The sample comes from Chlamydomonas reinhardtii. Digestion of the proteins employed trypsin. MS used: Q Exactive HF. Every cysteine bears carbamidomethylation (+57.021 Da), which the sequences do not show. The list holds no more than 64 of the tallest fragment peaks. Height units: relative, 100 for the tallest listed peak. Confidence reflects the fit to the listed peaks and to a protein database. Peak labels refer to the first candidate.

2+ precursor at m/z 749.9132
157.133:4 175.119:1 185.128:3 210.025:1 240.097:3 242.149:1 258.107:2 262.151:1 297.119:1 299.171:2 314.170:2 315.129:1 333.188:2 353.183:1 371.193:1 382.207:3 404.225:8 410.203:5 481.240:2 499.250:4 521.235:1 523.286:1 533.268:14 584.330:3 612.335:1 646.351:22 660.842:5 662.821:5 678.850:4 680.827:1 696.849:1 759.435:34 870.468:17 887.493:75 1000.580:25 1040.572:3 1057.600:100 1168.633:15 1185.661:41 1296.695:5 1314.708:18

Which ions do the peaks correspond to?
157.133 [a2]; 175.119 [y1]; 185.128 [b2]; 240.097 [internal-EQ-H2O]; 242.149 [internal-IQ]; 258.107 [internal-EQ]; 262.151 [y2]; 297.119 [internal-EQG-H2O]; 299.171 [internal-QGI]; 314.170 [b3]; 315.129 [internal-EQG]; 333.188 [y3]; 353.183 [internal-LEQ-H2O]; 371.193 [internal-LEQ]; 404.225 [y4]; 481.240 [b5-H2O]; 499.250 [b5]; 533.268 [y5]; 584.330 [y11-H2O^2]; 612.335 [b6]; 646.351 [y6]; 759.435 [y7]; 870.468 [y8-NH3]; 887.493 [y8]; 1000.580 [y9]; 1040.572 [y10-NH3]; 1057.600 [y10]; 1168.633 [y11-NH3]; 1185.661 [y11]; 1296.695 [y12-H2O]; 1314.708 [y12]

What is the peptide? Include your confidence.
  ALEQGIQLLEAASR (confidence 99%)

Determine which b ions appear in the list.
b2, b3, b5 and b6.

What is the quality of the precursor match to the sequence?
Theory gives m/z 749.9148; the error is then -2.2 ppm.

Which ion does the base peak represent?
The identity of the m/z 1057.600 peak is y10: the last 10 residues (GIQLLEAASR), charge 1+.

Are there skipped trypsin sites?
No missed cleavages.